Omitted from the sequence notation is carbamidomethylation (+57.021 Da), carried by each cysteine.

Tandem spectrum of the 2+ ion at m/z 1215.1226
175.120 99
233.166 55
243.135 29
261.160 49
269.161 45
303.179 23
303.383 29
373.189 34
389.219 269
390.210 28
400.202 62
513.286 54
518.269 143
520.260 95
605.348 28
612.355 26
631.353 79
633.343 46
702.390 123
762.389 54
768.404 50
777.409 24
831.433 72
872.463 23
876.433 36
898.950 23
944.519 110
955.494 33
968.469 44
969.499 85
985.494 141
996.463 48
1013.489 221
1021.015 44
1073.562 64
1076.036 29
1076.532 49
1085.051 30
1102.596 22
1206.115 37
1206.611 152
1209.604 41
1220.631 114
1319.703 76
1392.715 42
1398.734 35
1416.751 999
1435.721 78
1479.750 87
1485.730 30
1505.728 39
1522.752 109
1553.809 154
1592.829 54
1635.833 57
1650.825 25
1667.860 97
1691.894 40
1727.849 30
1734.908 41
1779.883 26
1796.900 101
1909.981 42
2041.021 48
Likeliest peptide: FIQMLENHPVFELEALGASQR, confident, 99%
Calculated mass: 2428.2209 Da | Bonds covered: 18 of 20 | Neutral mass: 2428.231 Da
Marked peaks: 175.120 y_1, 233.166 a_2, 243.135 LE internal, 261.160 b_2, 303.179 y_2, 373.189 IQM internal, 389.219 b_3, 390.210 y_3, 518.269 y_5, 520.260 b_4, 605.348 a_5, 631.353 y_6, 633.343 b_5, 702.390 y_7, 762.389 b_6, 768.404 y_14-H2O²⁺, 777.409 y_14²⁺, 831.433 y_8, 876.433 b_7, 898.950 y_16²⁺, 944.519 y_9, 955.494 y_17²⁺, 985.494 a_8, 996.463 b_8-NH3, 1013.489 b_8, 1021.015 y_18²⁺, 1073.562 y_10, 1076.036 y_19-H2O²⁺, 1076.532 y_19-NH3²⁺, 1085.051 y_19²⁺, 1206.115 parent-H2O²⁺, 1206.611 parent-NH3²⁺, 1209.604 b_10, 1220.631 y_11, 1319.703 y_12, 1398.734 y_13-H2O, 1416.751 y_13, 1485.730 b_12, 1553.809 y_14, 1650.825 y_15-NH3, 1667.860 y_15, 1727.849 b_14, 1779.883 y_16-NH3, 1796.900 y_16, 1909.981 y_17, 2041.021 y_18

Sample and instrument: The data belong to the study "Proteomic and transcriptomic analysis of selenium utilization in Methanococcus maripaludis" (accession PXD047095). The biological source of the sample is Methanococcus maripaludis. The study asks which genes and proteins of the methanogenic archaeon Methanococcus maripaludis respond to selenium supply. Five replicate cultures grown with selenite (culture 0) were serially passaged eight times in selenium-free medium (cultures 1 to 8), and the proteome and transcriptome of selenium-adequate and selenium-depleted cells were compared. Selenium sources and putative transporter mutants were further tested with a reporter strain. Conditions of this sample: strain: JJ (DSM 2067); genome: CP026606; material: cells; medium: McSe medium. Enzyme: trypsin. Acquisition: HCD on Q Exactive.